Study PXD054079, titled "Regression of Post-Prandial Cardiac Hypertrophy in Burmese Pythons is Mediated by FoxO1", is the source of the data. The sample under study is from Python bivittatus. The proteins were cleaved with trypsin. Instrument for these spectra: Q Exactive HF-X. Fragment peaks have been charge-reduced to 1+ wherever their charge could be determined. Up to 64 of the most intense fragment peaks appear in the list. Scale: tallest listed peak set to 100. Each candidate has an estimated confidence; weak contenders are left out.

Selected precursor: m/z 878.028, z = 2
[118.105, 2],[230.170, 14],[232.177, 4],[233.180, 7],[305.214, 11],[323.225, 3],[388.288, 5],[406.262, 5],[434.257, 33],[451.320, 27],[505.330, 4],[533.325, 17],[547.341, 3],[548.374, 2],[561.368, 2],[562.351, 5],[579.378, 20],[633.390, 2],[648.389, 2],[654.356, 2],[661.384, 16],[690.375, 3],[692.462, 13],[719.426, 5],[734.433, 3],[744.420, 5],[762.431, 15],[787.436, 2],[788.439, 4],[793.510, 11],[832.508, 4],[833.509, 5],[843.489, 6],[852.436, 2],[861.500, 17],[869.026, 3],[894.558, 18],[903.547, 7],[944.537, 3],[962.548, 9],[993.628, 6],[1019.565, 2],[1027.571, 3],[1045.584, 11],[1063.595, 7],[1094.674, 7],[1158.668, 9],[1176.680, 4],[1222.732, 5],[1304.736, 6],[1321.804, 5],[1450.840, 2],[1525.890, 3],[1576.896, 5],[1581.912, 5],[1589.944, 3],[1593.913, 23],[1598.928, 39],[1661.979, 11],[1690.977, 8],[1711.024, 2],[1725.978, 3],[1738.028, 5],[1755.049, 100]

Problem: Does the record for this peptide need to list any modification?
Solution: Yes, the following: a TMTpro tag on the N-terminus and a TMTpro tag on K10.

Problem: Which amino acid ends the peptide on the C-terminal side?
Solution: Lysine, written K.

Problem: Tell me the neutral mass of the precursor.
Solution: Neutral mass: 1754.041 Da; formula: (m/z − 1.00728) × 2.

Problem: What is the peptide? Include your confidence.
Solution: (tmtpro)-EVQTVTTIQK(tmtpro) (prob. 99%)

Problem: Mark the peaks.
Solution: whole tag 305.214, a1 406.262, b1 434.257, y1 451.320, a2 505.330, b2 533.325, y2-H2O 561.368, y2-NH3 562.351, y2 579.378, a3 633.390, b3 661.384, y3 692.462, a4 734.433, b4-H2O 744.420, b4 762.431, y4 793.510, a5 833.509, b5-H2O 843.489, b5 861.500, precursor-H2O 2+ 869.026, y5 894.558, b6-H2O 944.537, b6 962.548, y6 993.628, b7-H2O 1045.584, b7 1063.595, y7 1094.674, b8-H2O 1158.668, b8 1176.680, y8 1222.732, b9 1304.736, y9 1321.804, precursor 1755.049

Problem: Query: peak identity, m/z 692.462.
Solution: m/z 692.462 is identified as y3, representing the last 3 residues (IQK), charge 1+.

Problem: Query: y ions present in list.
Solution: y1, y2, y3, y4, y5, y6, y7, y8 and y9.

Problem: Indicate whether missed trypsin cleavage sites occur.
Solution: None were missed.

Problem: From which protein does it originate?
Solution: Ribosome quality control complex subunit NEMF (NEMF, A0A9F2KWQ3), residues 507 to 516.